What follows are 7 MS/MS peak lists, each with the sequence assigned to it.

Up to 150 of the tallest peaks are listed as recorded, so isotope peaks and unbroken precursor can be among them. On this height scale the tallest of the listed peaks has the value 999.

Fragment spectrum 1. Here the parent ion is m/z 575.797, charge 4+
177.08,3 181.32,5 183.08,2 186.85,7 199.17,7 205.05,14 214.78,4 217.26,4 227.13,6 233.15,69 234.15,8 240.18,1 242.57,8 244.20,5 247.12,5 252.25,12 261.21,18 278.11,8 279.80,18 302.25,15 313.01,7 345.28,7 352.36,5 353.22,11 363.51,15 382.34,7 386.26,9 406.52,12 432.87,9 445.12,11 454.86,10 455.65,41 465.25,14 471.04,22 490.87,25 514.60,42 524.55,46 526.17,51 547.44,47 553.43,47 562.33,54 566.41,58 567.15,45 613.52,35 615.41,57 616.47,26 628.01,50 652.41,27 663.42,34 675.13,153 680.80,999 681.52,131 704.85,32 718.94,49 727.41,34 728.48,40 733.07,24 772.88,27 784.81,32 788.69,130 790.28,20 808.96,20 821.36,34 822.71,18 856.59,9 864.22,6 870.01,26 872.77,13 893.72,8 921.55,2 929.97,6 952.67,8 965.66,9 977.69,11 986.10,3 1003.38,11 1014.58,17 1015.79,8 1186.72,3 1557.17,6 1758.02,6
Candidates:
1. FLSDVYPDGFK[Label:13C(6)15N(2)]GHTLTLSER[Label:13C(6)15N(4)] (prob. 0.99)
Matched intensity: 58%
Protein: Propionyl-CoA carboxylase alpha chain, mitochondrial (Pcca, Q91ZA3)
Location: 499-518
Assigned peaks:
m/z 615.41: y5
m/z 728.48: y6
m/z 455.65: y12(3+)
m/z 788.69: y14(2+)
m/z 526.17: y14(3+)
m/z 870.01: y15(2+)
m/z 613.52: y16(3+)
m/z 680.80: y18(3+)
m/z 562.33: b5
m/z 727.41: b13-H2O(2+)
m/z 233.15: a2
m/z 675.13: y18-H2O(3+) or y18-NH3(3+)
m/z 616.47: y5 13C

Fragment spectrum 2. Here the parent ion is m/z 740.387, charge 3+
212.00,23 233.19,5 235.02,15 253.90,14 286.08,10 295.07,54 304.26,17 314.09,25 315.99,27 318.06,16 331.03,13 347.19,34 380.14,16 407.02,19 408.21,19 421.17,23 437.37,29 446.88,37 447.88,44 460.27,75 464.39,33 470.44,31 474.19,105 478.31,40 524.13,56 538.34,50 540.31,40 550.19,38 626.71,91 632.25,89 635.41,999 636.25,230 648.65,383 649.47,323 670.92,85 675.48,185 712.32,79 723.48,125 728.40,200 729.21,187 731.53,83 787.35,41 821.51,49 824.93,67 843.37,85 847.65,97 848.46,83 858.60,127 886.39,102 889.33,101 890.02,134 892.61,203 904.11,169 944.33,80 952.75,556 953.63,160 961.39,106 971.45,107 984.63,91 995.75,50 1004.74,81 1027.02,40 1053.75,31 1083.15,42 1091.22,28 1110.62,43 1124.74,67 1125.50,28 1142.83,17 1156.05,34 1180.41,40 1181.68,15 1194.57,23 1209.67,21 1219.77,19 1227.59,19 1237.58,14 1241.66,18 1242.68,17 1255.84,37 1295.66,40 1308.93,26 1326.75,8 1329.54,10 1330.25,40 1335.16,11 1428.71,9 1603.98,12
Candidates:
1. WEPPK[Label:13C(6)15N(2)]YDGGSHVTNYIVLK[Label:13C(6)15N(2)] (prob. 0.99)
Matched intensity: 34%
Protein: Titin (Ttn, A2ASS6)
Location: 28380-28398
Assigned peaks:
m/z 858.60: y7
m/z 1181.68: y10
m/z 1295.66: y12
m/z 648.65: y12(2+)
m/z 787.35: y14(2+)
m/z 904.11: y16(2+)
m/z 952.75: y17(2+)
m/z 635.41: y17(3+)
m/z 315.99: b2
m/z 632.25: b11(2+)

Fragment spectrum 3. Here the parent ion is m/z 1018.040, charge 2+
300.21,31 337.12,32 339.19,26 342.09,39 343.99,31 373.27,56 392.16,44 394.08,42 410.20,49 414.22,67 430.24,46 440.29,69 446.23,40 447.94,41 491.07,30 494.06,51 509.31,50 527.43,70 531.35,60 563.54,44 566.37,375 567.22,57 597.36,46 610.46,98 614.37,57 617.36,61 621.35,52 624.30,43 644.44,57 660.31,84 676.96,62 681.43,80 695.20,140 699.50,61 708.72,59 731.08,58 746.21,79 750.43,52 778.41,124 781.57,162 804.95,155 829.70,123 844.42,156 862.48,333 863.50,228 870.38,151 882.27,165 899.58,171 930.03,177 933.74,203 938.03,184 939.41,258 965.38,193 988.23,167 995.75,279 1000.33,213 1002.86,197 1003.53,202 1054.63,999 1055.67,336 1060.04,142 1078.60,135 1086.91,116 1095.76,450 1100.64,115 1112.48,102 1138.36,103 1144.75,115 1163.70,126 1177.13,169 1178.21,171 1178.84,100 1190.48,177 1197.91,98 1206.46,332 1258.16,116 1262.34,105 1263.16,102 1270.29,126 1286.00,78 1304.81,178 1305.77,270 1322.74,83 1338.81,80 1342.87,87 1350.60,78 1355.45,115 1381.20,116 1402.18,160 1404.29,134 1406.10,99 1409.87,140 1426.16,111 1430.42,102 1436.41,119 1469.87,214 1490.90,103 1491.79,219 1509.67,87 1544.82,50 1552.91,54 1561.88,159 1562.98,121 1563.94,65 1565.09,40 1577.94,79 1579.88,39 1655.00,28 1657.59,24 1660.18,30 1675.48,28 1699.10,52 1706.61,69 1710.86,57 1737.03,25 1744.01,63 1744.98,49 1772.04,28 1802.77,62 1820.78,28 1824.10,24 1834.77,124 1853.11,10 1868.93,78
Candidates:
1. SSVSLAWNK[Label:13C(6)15N(2)]PIYDGGAPVR[Label:13C(6)15N(4)] (prob. 0.99)
Matched intensity: 24%
Protein: Titin (Ttn, A2ASS6)
Location: 26806-26824
Assigned peaks:
m/z 509.31: y5
m/z 566.37: y6
m/z 681.43: y7
m/z 844.42: y8
m/z 1054.63: y10
m/z 1304.81: y12
m/z 1490.90: y13
m/z 1561.88: y14
m/z 781.57: y14(2+)
m/z 1078.60: b10
m/z 1469.87: b13
m/z 1655.00: b16
m/z 1544.82: y14-NH3
m/z 1744.01: y16-H2O
m/z 527.43: b6-H2O
m/z 446.23: a5
m/z 1163.70: a11
m/z 567.22: y6 13C
m/z 1055.67: y10 13C
m/z 1562.98: y14 13C

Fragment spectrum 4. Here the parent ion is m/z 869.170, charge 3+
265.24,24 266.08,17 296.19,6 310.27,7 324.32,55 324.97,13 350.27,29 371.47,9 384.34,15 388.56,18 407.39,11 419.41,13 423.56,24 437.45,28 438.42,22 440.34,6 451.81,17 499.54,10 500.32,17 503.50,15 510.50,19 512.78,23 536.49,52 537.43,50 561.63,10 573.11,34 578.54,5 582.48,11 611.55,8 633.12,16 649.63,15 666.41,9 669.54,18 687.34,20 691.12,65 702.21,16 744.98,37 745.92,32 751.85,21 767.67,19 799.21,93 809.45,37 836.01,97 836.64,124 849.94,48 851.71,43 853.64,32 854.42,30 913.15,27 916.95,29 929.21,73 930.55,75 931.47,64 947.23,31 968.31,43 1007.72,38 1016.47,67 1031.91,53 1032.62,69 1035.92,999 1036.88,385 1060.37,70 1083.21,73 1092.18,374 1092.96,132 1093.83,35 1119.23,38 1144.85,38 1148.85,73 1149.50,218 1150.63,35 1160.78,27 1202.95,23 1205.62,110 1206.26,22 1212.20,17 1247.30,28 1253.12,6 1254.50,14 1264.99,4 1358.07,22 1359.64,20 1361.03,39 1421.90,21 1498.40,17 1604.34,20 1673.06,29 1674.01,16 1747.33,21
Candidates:
1. VPLLLPNVSALESQIEMGNIVK[Label:13C(6)15N(2)]PK[Label:13C(6)15N(2)] (prob. 0.99)
Matched intensity: 41%
Protein: Reticulon-4 (Rtn4, Q99P72)
Location: 918-941
Assigned peaks:
m/z 1144.85: y10
m/z 1359.64: y12
m/z 744.98: y13(2+)
m/z 1673.06: y15
m/z 1035.92: y19(2+)
m/z 1092.18: y20(2+)
m/z 1148.85: y21(2+)
m/z 1205.62: y22(2+)
m/z 836.01: y23(3+)
m/z 536.49: b5
m/z 1060.37: b20(2+)
m/z 1083.21: y20-H2O(2+)
m/z 1674.01: y15 13C

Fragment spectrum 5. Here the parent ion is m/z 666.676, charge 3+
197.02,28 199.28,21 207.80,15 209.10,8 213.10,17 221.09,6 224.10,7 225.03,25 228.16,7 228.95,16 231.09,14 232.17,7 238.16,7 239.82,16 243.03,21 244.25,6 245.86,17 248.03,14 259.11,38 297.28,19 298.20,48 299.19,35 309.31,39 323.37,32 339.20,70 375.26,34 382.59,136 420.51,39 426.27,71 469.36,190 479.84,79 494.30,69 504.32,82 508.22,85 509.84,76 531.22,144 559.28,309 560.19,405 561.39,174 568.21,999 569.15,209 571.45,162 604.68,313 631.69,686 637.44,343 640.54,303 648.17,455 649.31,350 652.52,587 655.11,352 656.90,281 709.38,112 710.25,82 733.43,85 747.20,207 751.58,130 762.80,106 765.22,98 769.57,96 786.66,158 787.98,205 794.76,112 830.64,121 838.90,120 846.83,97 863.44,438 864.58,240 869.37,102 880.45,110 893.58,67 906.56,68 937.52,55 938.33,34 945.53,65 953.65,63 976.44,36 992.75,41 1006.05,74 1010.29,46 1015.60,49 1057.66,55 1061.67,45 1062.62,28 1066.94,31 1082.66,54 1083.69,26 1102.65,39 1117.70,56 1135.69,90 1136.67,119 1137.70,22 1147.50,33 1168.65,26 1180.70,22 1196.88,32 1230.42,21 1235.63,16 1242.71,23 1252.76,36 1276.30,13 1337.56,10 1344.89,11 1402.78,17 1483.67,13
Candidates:
1. R[Label:13C(6)15N(4)]AGEQDPVPTPAELTSPGR[Label:13C(6)15N(4)] (prob. 0.99)
Matched intensity: 34%
Protein: Sorbin and SH3 domain-containing protein 1 (Sorbs1, Q62417)
Location: 170-188
Assigned peaks:
m/z 339.20: y3
m/z 426.27: y4
m/z 640.54: y6
m/z 769.57: y7
m/z 937.52: y9
m/z 469.36: y9(2+)
m/z 1135.69: y11
m/z 568.21: y11(2+)
m/z 787.98: y15(2+)
m/z 382.59: b7(2+)
m/z 863.44: b8
m/z 1061.67: b10
m/z 531.22: b10(2+)
m/z 786.66: b15(2+)
m/z 830.64: b16(2+)
m/z 225.03: y2-NH3
m/z 559.28: y11-H2O(2+)
m/z 747.20: b7-NH3
m/z 864.58: b8 13C
m/z 938.33: y9 13C
m/z 1062.62: b10 13C

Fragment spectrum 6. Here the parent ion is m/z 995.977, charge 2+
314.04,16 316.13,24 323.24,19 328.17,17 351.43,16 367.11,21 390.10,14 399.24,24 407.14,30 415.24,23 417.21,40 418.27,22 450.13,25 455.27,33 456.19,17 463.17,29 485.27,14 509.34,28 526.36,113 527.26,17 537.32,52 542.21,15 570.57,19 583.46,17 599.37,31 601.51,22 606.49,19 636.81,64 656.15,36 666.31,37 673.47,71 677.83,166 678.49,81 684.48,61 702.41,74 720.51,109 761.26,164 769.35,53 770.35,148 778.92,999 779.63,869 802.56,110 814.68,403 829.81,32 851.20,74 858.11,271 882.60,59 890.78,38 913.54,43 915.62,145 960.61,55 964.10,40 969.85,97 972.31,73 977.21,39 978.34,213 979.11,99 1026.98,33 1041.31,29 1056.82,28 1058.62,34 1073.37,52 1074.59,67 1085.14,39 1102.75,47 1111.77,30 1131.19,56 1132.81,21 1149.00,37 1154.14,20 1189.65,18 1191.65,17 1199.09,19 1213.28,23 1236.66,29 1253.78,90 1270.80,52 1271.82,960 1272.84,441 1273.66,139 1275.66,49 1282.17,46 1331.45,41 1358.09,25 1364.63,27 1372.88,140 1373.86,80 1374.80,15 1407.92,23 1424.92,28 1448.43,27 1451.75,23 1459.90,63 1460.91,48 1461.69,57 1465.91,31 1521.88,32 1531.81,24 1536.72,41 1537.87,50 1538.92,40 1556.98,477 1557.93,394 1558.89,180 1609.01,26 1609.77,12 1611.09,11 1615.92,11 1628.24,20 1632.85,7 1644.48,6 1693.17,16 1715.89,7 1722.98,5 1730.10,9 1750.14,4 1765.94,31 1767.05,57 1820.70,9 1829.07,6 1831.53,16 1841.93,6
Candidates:
1. EFSAPSTPTGTLEFAGGDAK[Label:13C(6)15N(2)] (prob. 0.99)
Matched intensity: 52%
Protein: AHNAK nucleoprotein (Ahnak, E9Q616)
Location: 5561-5580
Assigned peaks:
m/z 455.27: y5
m/z 526.36: y6
m/z 673.47: y7
m/z 802.56: y8
m/z 915.62: y9
m/z 1271.82: y13
m/z 1372.88: y14
m/z 1459.90: y15
m/z 1556.98: y16
m/z 778.92: y16(2+)
m/z 814.68: y17(2+)
m/z 858.11: y18(2+)
m/z 720.51: b7
m/z 1465.91: b14
m/z 1765.94: b18
m/z 1253.78: y13-H2O
m/z 601.51: b6-H2O
m/z 702.41: b7-H2O
m/z 1058.62: b11-H2O
m/z 527.26: y6 13C
m/z 1272.84: y13 13C
m/z 1373.86: y14 13C
m/z 1460.91: y15 13C
m/z 1557.93: y16 13C

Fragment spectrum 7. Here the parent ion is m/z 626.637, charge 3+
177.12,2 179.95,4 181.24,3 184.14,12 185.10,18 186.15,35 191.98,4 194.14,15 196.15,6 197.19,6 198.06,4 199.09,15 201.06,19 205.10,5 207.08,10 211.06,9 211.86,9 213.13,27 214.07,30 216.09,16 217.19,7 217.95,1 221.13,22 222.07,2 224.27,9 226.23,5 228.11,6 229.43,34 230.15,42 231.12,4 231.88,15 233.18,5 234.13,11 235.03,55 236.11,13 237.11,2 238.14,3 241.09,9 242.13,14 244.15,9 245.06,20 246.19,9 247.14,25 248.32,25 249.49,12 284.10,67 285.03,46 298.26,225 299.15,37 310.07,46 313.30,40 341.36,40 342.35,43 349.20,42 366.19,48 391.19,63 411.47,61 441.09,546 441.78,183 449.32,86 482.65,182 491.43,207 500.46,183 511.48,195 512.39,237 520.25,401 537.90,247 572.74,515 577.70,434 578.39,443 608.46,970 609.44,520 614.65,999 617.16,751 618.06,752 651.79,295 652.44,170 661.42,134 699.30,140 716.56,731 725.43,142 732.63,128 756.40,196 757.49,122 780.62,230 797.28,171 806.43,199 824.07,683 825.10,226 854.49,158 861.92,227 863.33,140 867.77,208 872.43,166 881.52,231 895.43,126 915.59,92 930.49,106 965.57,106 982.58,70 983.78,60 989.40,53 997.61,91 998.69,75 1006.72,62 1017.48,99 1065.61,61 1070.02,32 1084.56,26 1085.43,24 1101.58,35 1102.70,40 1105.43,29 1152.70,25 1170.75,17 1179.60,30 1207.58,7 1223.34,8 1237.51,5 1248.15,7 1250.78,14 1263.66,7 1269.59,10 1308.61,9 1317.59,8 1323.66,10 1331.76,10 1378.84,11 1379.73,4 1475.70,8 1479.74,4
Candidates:
1. SGSSQELDGK[Label:13C(6)15N(2)]PSASPQER[Label:13C(6)15N(4)] (prob. 0.99)
Matched intensity: 30%
Protein: Serine/arginine repetitive matrix protein 2 (Srrm2, Q8BTI8)
Location: 1495-1512
Assigned peaks:
m/z 349.20: y6(2+)
m/z 881.52: y8
m/z 441.09: y8(2+)
m/z 1017.48: y9
m/z 537.90: y10(2+)
m/z 651.79: y12(2+)
m/z 716.56: y13(2+)
m/z 780.62: y14(2+)
m/z 824.07: y15(2+)
m/z 867.77: y16(2+)
m/z 997.61: b10
m/z 863.33: y8-H2O
m/z 500.46: y9-H2O(2+)
m/z 214.07: b3-H2O
m/z 618.06: b13-H2O(2+)
m/z 661.42: b14-H2O(2+) or a7

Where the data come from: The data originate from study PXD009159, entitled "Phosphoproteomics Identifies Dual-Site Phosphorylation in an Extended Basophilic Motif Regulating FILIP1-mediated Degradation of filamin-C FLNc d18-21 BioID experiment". Biological source: Mus musculus. Triple SILAC C2 myotubes with electrical pulse stimulation for 4 h, 50 µM biotin for 24 h, lysates mixed 1:1:1, streptavidin bead capture, on-bead trypsin digestion, nano-RPLC C18 on LTQ Orbitrap Elite with CID. Experimental condition: strain: C2; material: myotubes; treatment: electrical pulse stimulation 4 h; time: differentiation day 4; extract: streptavidin pull-down of biotinylated proteins; mixed conditions: BirA* control, BirA*-FLNc d18-21 with biotin, BirA*-FLNc d18-21 without biotin. Peptides were generated by digestion with trypsin. The spectra were recorded on LTQ Orbitrap Elite. MS2 resolution: low (0.5 m/z tolerance).